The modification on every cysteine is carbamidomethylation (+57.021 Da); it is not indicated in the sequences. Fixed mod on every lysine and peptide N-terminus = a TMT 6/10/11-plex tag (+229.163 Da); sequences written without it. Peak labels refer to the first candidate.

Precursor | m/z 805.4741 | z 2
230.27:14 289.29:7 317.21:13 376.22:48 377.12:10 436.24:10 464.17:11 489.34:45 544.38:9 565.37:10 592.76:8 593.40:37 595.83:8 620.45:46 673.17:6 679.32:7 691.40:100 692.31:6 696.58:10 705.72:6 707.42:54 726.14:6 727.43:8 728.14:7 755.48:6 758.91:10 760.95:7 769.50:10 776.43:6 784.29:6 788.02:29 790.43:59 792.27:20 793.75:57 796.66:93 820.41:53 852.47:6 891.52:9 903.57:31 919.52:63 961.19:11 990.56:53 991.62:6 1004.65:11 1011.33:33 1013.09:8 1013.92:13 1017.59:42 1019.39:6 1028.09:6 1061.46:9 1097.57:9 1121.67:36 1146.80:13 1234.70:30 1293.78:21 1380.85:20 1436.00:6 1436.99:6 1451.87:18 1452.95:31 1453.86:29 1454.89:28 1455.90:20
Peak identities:
| m/z | ion |
|---|---|
| 289.29 | a1 |
| 317.21 | b1 |
| 376.22 | y1 |
| 377.12 | y1 13C |
| 436.24 | a2 |
| 464.17 | b2 |
| 489.34 | y2 |
| 565.37 | a3 |
| 593.40 | b3 |
| 620.45 | y3 |
| 679.32 | a4 |
| 691.40 | y4 |
| 692.31 | y4 13C |
| 707.42 | b4 |
| 790.43 | y5 |
| 796.66 | parent-H2O²⁺ |
| 820.41 | b5 |
| 891.52 | a6 |
| 903.57 | y6 |
| 919.52 | b6 |
| 990.56 | b7 |
| 991.62 | b7 13C |
| 1017.59 | y7 |
| 1121.67 | b8 |
| 1146.80 | y8 |
| 1234.70 | b9 |
| 1293.78 | y9 |
Sequences that fit:
- SFENLVAMLK - 99%
Molecular formula: C68[13C]8H126N14[15N]2O19S; Mass error: +1.3 ppm; Share of listed intensity explained: 64%; Species: Paratrimastix pyriformis; Observed mass: 1608.934 Da

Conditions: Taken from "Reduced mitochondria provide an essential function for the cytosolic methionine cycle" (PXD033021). The sample was taken from Paratrimastix pyriformis. Sample details: material: cells; tmt channels: differential centrifugation subcellular fractions (LOPIT). The sample was digested using trypsin. Instrument and fragmentation method: Orbitrap Fusion, CID. Fragment m/z values are accurate only to about 0.5.